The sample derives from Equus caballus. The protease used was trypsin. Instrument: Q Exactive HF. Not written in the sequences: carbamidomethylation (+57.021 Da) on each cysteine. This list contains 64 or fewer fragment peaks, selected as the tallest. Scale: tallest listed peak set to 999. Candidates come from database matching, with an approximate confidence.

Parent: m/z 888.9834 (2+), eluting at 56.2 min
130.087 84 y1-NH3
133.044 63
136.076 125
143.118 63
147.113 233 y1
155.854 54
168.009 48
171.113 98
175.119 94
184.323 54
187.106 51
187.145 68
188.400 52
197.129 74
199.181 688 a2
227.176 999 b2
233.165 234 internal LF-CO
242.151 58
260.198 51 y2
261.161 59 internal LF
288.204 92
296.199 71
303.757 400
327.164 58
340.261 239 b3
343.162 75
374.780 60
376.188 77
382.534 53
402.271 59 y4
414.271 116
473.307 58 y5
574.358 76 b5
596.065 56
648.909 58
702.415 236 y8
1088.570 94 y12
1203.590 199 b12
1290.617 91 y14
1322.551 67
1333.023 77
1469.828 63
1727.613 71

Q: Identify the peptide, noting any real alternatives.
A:
  LLLFSDGNSQGATAAAIK (confidence 0.99)

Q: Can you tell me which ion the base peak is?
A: The peak at m/z 227.176 belongs to b2, i.e. the first 2 residues (LL), charge 1+.

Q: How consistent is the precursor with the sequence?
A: The deviation from the calculated m/z of 888.9782 is +5.9 ppm.

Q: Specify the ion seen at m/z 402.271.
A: The peak at m/z 402.271 comes from y4, that is, the last 4 residues (AAIK), charge 1+.

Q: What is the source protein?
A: Collagen alpha-1(VI) chain (COL6A1, A0A3Q2KM06), residues 938 to 955.